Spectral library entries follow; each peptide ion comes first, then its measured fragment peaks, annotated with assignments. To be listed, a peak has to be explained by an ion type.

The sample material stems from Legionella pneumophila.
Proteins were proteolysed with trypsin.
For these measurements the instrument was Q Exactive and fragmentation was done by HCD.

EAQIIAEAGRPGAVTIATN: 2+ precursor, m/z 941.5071
[101.071, 16] <immonium Q>;
[129.066, 11] <int AG>;
[133.061, 59] <y1>;
[173.092, 10] <a2>;
[215.140, 9] <int TI>;
[217.082, 12] <y2-NH3>;
[234.109, 47] <y2>;
[287.134, 11] <y3-H2O>;
[305.146, 10] <y3>;
[311.134, 21] <b3-H2O>;
[329.146, 100] <b3>;
[400.220, 11] <y4-H2O>;
[424.219, 34] <b4-H2O>;
[442.230, 59] <b4>;
[537.303, 11] <b5-H2O>;
[608.340, 13] <b6-H2O>;
[843.459, 12] <y9>;
[1039.555, 91] <b10>;
[1056.580, 43] <y11>;
[1127.614, 40] <y12>;
[1256.656, 11] <y13>;
[1327.698, 38] <y14>;
[1363.732, 13] <b14>;
[1440.778, 21] <y15>
ID confidence: 0.99

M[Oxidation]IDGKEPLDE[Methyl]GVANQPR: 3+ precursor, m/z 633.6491
[143.118, 5] <int VA-CO>;
[171.113, 5] <int VA>;
[175.119, 12] <y1>;
[183.149, 7] <int PL-CO>;
[186.124, 7] <int GK>;
[197.128, 8] <b2-CH4SO>;
[201.087, 4] <int E[Methyl]G>;
[201.123, 19] <int ID-CO>;
[211.144, 5] <int PL>;
[229.118, 5] <int ID>;
[231.097, 7] <int DE[Methyl]-CO>;
[233.132, 94] <a2>;
[255.145, 21] <y2-NH3>;
[259.092, 6] <int DE[Methyl]>;
[261.127, 21] <b2>;
[272.172, 27] <y2>;
[301.150, 8] <int DGK>;
[316.114, 4] <int DE[Methyl]G>;
[326.171, 11] <int PLD>;
[376.153, 9] <b3>;
[394.187, 8] <b7^2+>;
[400.230, 9] <y3>;
[430.193, 20] <int DGKE>;
[433.727, 6] <y8-H2O^2+>;
[514.273, 35] <y4>;
[585.310, 100] <y5>;
[605.315, 4] <y11^2+>;
[608.281, 5] <b11^2+>;
[612.314, 6] <prec-CH4SO^3+>;
[626.315, 6] <b6-CH4SO>;
[684.379, 22] <y6>;
[690.314, 11] <b6>;
[741.400, 79] <y7>;
[819.908, 9] <y15^2+>;
[884.458, 31] <y8>;
[999.486, 29] <y9>;
[1015.477, 10] <b9>;
[1209.622, 30] <y11>;
[1215.556, 5] <b11>
ID confidence: 0.90